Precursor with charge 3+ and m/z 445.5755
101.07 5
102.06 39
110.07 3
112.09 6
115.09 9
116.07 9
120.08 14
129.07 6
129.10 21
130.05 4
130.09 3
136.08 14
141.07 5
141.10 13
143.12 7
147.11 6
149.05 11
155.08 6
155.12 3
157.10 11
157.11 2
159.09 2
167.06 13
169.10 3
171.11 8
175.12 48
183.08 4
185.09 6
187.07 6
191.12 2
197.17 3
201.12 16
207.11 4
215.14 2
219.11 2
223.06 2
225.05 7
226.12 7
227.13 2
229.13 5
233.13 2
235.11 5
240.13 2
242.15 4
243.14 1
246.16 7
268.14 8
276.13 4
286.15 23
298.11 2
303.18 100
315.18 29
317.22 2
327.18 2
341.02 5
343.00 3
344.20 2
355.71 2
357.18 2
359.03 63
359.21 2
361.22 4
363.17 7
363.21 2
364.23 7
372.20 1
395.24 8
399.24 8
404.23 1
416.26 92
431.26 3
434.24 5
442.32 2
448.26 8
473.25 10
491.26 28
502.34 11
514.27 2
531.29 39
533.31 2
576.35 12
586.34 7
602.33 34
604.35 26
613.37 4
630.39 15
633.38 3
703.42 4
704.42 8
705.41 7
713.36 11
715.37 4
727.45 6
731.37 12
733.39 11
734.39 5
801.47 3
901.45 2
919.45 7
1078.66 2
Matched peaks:
internal-AG-CO: 101.07
Imm-E: 102.06
Imm-R-NH3: 112.09
Imm-F: 120.08
internal-AG: 129.07
internal-GL-CO: 143.12
y1-H2O+: 157.11
internal-GL: 171.11
y1+: 175.12
internal-AD: 187.07
internal-FA-CO: 191.12
internal-SF-CO: 207.11
internal-LE-CO: 215.14
internal-FA: 219.11
y2-NH3+: 229.13
internal-SF: 235.11
internal-AGL: 242.15
internal-LE: 243.14
y2+: 246.16
internal-FAG: 276.13
y3-NH3+: 286.15
y3+: 303.18
internal-ADIG: 357.18
internal-SFAG: 363.17
b3+: 363.21
y4-NH3+: 399.24
y4+: 416.26
b4+: 434.24
b5-H2O+: 473.25
b5+: 491.26
y5-NH3+: 514.27
y5+: 531.29
a6+: 576.35
b6-H2O+: 586.34
y6+: 602.33
b6+: 604.35
y7-H2O+: 713.36
b7-H2O+: 715.37
y7+: 731.37
b7+: 733.39
b9-H2O+: 901.45
Match: KSFAGLEADIGAR
Chance of being right: 99%
Modified residues: none
Formula: C58H95N17O19
Theoretical neutral mass: 1333.6990 Da
Intensity explained: 59%
Bond coverage: 10 of 12
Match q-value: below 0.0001
Order not fixed by the main ion series: K1-F3

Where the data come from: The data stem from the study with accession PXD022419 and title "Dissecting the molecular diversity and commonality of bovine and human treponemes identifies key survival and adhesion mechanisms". Proteins were digested with trypsin. Spectra from Q Exactive.